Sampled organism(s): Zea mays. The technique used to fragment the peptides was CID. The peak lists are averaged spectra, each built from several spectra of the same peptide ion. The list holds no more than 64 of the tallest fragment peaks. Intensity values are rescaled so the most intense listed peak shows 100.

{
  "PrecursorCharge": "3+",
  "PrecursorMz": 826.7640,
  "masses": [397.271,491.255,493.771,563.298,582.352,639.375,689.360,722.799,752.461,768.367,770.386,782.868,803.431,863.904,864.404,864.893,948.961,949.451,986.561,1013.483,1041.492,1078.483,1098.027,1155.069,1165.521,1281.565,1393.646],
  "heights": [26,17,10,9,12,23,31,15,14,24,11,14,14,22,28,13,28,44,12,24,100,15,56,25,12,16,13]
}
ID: VALLGGAGLYAVLN[Deamidated]SFYNVEGGHR
ID confidence: high
Formula: C113H172N30O33 | Calculated monoisotopic mass: 2477.2703 Da | Explained intensity: 70% | Cleavages seen: 10 of 23 | Order not shown by the fragments: V1-L3, G5-A7, Y10-A11, L13-N14, F16-Y17, N18-R24
Peak labels:
1041.492	y20++
1098.027	y21++
949.451	y17++ iso1
864.404	y15++ iso1
948.961	y17++
397.271	b4
768.367	y7
639.375	b8
863.904	y15++
1078.483	y9
752.461	b9
864.893	y15++ iso2
1393.646	y12
1165.521	y10
986.561	b11
582.352	b7